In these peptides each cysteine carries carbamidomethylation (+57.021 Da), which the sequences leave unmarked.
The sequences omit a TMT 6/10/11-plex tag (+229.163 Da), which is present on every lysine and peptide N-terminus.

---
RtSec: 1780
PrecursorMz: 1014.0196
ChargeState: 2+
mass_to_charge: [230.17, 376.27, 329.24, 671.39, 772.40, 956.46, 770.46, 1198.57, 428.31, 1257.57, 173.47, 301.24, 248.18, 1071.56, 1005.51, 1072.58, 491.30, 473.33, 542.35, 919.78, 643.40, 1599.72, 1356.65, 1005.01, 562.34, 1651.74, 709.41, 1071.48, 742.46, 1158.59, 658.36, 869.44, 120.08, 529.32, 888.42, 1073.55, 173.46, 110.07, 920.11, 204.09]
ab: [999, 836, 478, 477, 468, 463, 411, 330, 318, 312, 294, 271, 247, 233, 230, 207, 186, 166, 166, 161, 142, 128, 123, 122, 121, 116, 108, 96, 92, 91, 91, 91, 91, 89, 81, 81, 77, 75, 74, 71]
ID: VVNEVWDSCFADK, 99%
Modified residues: only the fixed ones
Elemental formula: C85[13C]8H141N19[15N]2O27S
Bonds covered: 11 of 12
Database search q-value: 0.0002
Organism: Chaetomium thermophilum
Precursor neutral mass: 2026.025 Da
Residues whose order the peaks leave open: W6-D7
Peak labels: 120.08 -> immonium F, 230.17 -> tag ion, 301.24 -> a(1), 329.24 -> b(1), 376.27 -> y(1), 428.31 -> b(2), 491.30 -> y(2), 542.35 -> b(3), 562.34 -> y(3), 643.40 -> a(4), 671.39 -> b(4), 709.41 -> y(4), 742.46 -> a(5), 770.46 -> b(5), 869.44 -> y(5), 956.46 -> y(6), 1005.01 -> p-H2O++, 1005.51 -> p-NH3++, 1071.56 -> b(7), 1158.59 -> b(8), 1257.57 -> y(8), 1356.65 -> y(9), 1599.72 -> y(11), 1651.74 -> b(12)

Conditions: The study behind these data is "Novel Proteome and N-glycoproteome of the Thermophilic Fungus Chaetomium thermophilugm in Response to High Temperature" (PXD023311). Biological source: Thermochaetoides thermophila. The sample: strain: CGMCC 3.17990; material: mycelium; medium: CCM medium; time: 3 days growth; temperature: 30, 50 and 55 °C mixed in one TMT set; fraction: 15. Protein digestion was performed with trypsin. Fragmentation: HCD; instrument: Q Exactive Plus.